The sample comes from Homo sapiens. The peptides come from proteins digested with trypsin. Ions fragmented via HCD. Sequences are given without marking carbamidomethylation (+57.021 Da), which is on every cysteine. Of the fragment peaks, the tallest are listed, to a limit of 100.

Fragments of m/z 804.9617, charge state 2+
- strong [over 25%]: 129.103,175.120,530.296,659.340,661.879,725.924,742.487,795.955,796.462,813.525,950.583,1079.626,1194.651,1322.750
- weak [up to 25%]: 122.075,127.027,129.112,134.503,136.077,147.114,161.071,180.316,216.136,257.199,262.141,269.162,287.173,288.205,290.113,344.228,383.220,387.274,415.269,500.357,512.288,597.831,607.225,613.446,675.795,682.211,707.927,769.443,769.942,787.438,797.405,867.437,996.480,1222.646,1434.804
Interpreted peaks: 175.120: y1 +R; 288.205: y2 +L; 387.274: y3 +V; 500.357: y4 +I; 613.446: y5 +L; 742.487: y6 +E; 813.525: y7 +A; 950.583: y8 +H; 1079.626: y9 +E; 1194.651: y10 +D; 597.831: y10++; 1322.750: y11 +K; 661.879: y11++; 725.924: y12++ +K; 769.443: y13++ +S; 287.173: b3 +ASK; 415.269: b4 +K; 530.296: b5 +D; 659.340: b6 +E; 867.437: b8 +HA; 996.480: b9 +E; 1222.646: b11 +LI; 1434.804: b13 +VL; 269.162: b3-H2O; 512.288: b5-H2O; 795.955: precursor-H2O++; 216.136: internal SK; 257.199: internal KK; 769.942: y13++ 13C; 796.462: precursor-H2O++ 13C
Ranking:
1) ASKKDEHAELIVLR (0.99)
Formula: C70H121N21O22
Precursor mass error: +5.8 ppm
Protein: Sialidase-2 (NEU2, Q9Y3R4)
Species: Homo sapiens